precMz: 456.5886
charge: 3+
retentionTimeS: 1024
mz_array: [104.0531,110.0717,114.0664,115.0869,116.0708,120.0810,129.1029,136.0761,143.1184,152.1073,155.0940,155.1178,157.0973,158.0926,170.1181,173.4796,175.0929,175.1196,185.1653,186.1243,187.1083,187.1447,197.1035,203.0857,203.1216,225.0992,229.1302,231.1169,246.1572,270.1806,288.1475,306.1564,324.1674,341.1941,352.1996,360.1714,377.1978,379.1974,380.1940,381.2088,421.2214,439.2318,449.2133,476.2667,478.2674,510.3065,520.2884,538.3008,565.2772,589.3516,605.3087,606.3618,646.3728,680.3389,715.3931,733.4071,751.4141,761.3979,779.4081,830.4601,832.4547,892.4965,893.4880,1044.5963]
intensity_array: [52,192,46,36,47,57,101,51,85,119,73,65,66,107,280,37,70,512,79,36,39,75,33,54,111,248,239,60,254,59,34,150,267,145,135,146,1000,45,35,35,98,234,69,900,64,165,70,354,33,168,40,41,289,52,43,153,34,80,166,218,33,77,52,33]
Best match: VSHK(+86.04)PSGLVMAR (confidence 90%)
Theoretical neutral mass: 1366.7391 Da; Mass error: +3.6 ppm; Share of listed intensity explained: 77%; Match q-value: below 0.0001; Protein: Dual specificity mitogen-activated protein kinase kinase 1 (Map2k1, P31938); Residues: 85-96; Stretches of unproven order: V1-S2
Identified fragments: 104.0531: imm. M; 110.0717: imm. H; 158.0926: y1-NH3; 175.1196: y1; 187.1083: b2; 197.1035: internal SH-CO; 203.0857: internal MA; 203.1216: internal VM-CO; 225.0992: internal SH; 229.1302: y2-NH3; 231.1169: internal VM; 246.1572: y2; 270.1806: internal GLV; 306.1564: b3-H2O; 324.1674: b3; 352.1996: internal HK(+86.04); 360.1714: y3-NH3; 377.1978: y3; 421.2214: internal SHK(+86.04)-H2O; 439.2318: internal SHK(+86.04); 476.2667: y4; 510.3065: a4; 520.2884: b4-H2O; 538.3008: b4; 589.3516: y5; 646.3728: y6; 715.3931: y7-H2O; 733.4071: y7; 751.4141: a7; 761.3979: b7-H2O; 779.4081: b7; 830.4601: y8; 892.4965: b8; 1044.5963: y9

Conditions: Species: Mus musculus. Protease used: trypsin. Acquired on Q Exactive Plus with HCD.